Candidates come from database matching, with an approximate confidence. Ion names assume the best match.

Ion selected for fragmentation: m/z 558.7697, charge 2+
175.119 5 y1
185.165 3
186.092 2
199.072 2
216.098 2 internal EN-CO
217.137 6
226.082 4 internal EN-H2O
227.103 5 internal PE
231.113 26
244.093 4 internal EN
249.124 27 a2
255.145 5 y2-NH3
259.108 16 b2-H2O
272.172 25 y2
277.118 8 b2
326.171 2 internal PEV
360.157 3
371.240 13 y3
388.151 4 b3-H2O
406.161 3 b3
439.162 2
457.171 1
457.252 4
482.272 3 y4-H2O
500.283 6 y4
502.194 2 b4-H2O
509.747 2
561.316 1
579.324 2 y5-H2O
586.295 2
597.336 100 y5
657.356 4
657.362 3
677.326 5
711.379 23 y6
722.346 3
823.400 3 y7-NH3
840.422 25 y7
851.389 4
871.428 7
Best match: EFENPEVPR
Confidence: 0.99
Alternatives: none found
Mods: none
Elemental formula: C49H73N13O17
Mass error: +0.1 ppm
Bonds covered: 7 of 8
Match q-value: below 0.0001
Protein match: Double-strand-break repair protein rad21 homolog (Rad21, Q61550)
Location: 419-427
Residues whose order the peaks leave open: E1-F2

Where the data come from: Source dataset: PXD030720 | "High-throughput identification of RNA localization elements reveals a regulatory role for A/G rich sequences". organism=Mus musculus. The sample: material: RNA pull-down eluate from differentiated neuronal cell lysate; extract: desthiobiotinylated RNA affinity purification. Proteins were proteolysed with trypsin. Instrument: Q Exactive HF. These are deconvoluted peaks, so an ion of higher charge, the precursor included, can appear at its 1+ m/z.